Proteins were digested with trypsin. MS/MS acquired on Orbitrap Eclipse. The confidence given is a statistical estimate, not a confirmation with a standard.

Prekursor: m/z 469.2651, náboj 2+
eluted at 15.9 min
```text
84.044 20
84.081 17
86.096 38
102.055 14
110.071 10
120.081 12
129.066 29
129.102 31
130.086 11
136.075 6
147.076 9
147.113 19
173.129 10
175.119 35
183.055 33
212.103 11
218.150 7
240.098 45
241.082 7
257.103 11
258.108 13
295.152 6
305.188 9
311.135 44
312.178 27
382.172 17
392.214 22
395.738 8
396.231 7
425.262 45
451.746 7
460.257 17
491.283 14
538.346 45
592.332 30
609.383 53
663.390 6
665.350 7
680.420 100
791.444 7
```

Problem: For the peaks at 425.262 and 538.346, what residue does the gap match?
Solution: That is a gap of 113.084, so it matches leucine or isoleucine (L/I) (residue mass 113.084).

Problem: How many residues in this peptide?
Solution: A total of 8 residues.

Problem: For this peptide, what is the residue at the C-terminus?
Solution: Arginine (R)

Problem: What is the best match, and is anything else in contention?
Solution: EQAALLHR [very high]

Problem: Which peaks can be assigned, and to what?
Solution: 84.044 = imm. E-H2O, 86.096 = imm. L/I, 102.055 = a1+, 110.071 = imm. H, 175.119 = y1+, 240.098 = b2-H2O+, 241.082 = b2-NH3+, 258.108 = b2+, 295.152 = y2-NH3+, 311.135 = b3-H2O+, 312.178 = y2+, 382.172 = b4-H2O+, 396.231 = y7-NH3++, 425.262 = y3+, 460.257 = parent-H2O++, 538.346 = y4+, 609.383 = y5+, 663.390 = y6-NH3+, 680.420 = y6+

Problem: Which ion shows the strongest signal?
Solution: At m/z 680.420 the ion is y6+, which denotes the last 6 residues (AALLHR), charge 1+.